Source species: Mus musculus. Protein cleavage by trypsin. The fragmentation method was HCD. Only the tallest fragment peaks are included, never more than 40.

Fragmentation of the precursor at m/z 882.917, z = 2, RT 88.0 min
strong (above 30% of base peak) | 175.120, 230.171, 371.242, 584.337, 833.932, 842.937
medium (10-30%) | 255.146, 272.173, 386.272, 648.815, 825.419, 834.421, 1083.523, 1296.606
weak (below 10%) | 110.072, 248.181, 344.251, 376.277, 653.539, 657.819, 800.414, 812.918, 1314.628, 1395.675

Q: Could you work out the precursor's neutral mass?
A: 1763.819 Da, which is the difference m/z − 1.00728 multiplied by 2.

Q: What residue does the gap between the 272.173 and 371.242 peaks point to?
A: Taking the difference yields 99.069, in agreement with valine (V), residue mass 99.068.

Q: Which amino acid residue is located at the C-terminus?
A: It is arginine (R).

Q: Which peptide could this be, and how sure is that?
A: (+229.16)-RES(+79.97)PGEWGADVPR [secure, 99%]

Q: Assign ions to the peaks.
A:
y1	175.120
whole tag	230.171
y2-NH3	255.146
y2	272.173
y3	371.242
b1	386.272
b3-H3PO4	584.337
b10-H3PO4(2+)	648.815
y7	800.414
parent-H3PO4(2+)	833.932
y10	1083.523

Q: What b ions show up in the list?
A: b1.

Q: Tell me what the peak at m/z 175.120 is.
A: The identity of the m/z 175.120 peak is y1: the last residue (R), charge 1+.